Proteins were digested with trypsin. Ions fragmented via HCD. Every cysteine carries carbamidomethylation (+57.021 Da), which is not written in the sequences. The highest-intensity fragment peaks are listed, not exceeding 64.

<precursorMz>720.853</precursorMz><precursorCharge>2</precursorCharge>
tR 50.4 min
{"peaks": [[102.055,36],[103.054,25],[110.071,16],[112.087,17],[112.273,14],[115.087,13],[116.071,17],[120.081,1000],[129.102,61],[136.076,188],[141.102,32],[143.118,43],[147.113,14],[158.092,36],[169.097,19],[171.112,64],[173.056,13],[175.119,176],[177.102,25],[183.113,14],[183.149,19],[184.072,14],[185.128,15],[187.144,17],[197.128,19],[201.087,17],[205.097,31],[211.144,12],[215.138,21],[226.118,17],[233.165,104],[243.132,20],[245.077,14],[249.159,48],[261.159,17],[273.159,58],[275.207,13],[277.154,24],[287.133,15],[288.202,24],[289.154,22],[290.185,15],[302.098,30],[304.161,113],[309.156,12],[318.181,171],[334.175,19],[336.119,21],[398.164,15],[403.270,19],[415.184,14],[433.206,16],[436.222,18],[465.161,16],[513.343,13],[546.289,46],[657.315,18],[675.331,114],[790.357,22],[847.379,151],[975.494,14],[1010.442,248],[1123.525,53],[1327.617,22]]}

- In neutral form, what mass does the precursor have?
  In daltons, 1439.691, from (m/z − 1.00728) × 2.

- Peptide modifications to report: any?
  No, none.

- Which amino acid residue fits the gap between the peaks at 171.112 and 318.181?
  The spacing of 147.069 matches phenylalanine (F), whose residue mass is 147.068.

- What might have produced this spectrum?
  1. LGFIYGDELEER	confident

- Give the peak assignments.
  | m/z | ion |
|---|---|
| 175.119 | y1 |
| 304.161 | y2 |
| 433.206 | y3 |
| 546.289 | y4 |
| 675.331 | y5 |
| 790.357 | y6 |
| 847.379 | y7 |
| 1010.442 | y8 |
| 1123.525 | y9 |
| 1327.617 | y11 |
| 171.112 | b2 |
| 318.181 | b3 |
| 158.092 | y1-17 |
| 287.133 | y2-17 |
| 657.315 | y5-18 |
| 415.184 | y7-18(2+) |
| 143.118 | a2 |
| 290.185 | a3 |
| 173.056 | internal GD |
| 177.102 | internal GF-28 |
| 205.097 | internal GF |
| 215.138 | internal EL-28 |
| 233.165 | internal FI-28 |
| 243.132 | internal EL |
| 245.077 | internal DE |
| 249.159 | internal IY-28 |
| 261.159 | internal FI |
| 277.154 | internal IY |
| 302.098 | internal GDE |
| 334.175 | internal IYG |
| 336.119 | internal YGD |
| 465.161 | internal YGDE |
| 102.055 | immonium E |
| 112.087 | immonium R-17 |
| 120.081 | immonium F |
| 136.076 | immonium Y |

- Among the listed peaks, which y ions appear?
  y1, y2, y3, y4, y5, y6, y7, y8, y9 and y11.

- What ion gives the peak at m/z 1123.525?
  The signal at m/z 1123.525 corresponds to y9, namely the last 9 residues (IYGDELEER), charge 1+.

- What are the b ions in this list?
  b2 and b3.